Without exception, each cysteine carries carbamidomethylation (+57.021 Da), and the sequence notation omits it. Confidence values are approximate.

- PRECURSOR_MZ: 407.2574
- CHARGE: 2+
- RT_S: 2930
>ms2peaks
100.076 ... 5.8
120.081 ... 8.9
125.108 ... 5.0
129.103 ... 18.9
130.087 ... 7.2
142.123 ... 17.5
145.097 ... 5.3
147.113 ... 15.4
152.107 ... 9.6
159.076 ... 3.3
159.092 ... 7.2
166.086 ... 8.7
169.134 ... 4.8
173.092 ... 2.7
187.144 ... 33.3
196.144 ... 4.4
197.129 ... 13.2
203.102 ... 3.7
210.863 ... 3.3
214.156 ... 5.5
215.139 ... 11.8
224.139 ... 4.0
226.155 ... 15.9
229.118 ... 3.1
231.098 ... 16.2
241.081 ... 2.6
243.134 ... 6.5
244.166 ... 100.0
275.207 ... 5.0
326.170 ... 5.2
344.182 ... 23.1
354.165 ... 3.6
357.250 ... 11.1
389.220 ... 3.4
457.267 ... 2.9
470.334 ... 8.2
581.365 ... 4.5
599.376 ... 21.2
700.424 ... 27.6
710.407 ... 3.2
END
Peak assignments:
  147.113 y(1) +K
  244.166 y(2) +P
  357.250 y(3) +L
  470.334 y(4) +L
  599.376 y(5) +E
  700.424 y(6) +T
  215.139 b(2) +LT
  344.182 b(3) +E
  457.267 b(4) +L
  129.103 y(1)-H2O
  130.087 y(1)-NH3
  226.155 y(2)-H2O
  581.365 y(5)-H2O
  197.129 b(2)-H2O
  326.170 b(3)-H2O
  187.144 a(2)
  203.102 TE-CO internal
  231.098 TE internal
  243.134 EL internal
Possible identities:
1. LTELLPK (very high)
Mass error: -0.6 ppm; Matched intensity: 75%; Backbone bonds with an ion: 6 of 6; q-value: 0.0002; Species: Clostridioides difficile

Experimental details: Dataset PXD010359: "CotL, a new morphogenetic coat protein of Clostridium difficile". The sample was prepared from Clostridioides difficile 630. The digesting enzyme was trypsin. Tandem mass spectra were obtained on Q Exactive HF by means of HCD fragmentation.